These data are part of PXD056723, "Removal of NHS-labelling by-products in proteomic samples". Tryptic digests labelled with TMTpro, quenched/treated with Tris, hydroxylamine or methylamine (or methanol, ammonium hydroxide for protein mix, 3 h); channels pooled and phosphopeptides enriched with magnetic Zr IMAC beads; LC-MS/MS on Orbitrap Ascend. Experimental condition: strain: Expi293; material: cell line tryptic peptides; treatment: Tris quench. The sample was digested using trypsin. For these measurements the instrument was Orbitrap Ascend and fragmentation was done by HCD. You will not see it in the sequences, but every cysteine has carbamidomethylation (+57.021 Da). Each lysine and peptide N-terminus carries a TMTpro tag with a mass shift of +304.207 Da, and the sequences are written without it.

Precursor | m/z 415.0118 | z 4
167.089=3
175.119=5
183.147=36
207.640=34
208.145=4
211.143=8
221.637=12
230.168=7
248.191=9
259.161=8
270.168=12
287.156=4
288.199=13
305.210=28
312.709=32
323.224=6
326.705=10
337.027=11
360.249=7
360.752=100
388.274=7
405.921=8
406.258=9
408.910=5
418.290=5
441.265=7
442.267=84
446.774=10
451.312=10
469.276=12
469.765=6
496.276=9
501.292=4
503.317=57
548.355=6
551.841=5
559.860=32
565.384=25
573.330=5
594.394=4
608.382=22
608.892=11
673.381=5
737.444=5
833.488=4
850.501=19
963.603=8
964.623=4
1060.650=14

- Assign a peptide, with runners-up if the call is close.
  HPLLGDLRK
Confidence: very high, 99%

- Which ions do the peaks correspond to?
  {"y3(2+)": 360.752, "b1": 442.267, "y6(2+)": 503.317, "int. PL-CO": 183.147, "y7(2+)": 559.860, "tag ion": 305.210, "y8(2+)": 608.382, "b6(2+)": 469.276, "b1(2+)": 221.637, "b2(2+)": 270.168, "y5(2+)": 446.774, "b3(2+)": 326.705, "y1": 451.312, "y8(3+) iso1": 406.258, "int. PL": 211.143, "y8(3+)": 405.921}

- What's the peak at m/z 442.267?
  m/z 442.267 is labelled b1, which refers to the first residue (H), charge 1+.

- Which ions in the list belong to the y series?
  y1, y3, y5, y6, y7 and y8.

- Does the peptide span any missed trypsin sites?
  No cut occurred after R8, so the count is 1.